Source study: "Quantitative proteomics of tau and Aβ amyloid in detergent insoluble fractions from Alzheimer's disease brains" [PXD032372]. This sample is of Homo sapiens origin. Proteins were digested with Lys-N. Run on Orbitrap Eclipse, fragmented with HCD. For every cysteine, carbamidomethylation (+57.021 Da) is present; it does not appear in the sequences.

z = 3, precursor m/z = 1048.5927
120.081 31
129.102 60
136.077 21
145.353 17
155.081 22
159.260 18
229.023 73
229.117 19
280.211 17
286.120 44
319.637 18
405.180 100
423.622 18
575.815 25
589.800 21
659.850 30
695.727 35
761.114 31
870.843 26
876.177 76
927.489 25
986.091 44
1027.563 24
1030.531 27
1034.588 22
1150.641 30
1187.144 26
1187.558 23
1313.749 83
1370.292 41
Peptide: KGISPVPINLRVYSPHVLNLTLVDLPGMT
Confidence in the match: tentative
Observed mass: 3142.756 Da
Matched peaks:
* 405.180 = y4
* 986.091 = b18 2+
* 1313.749 = b24 2+
* 1370.292 = b25 2+
* 1034.588 = b19-NH3 2+
* 286.120 = int PGM
* 136.077 = Y immonium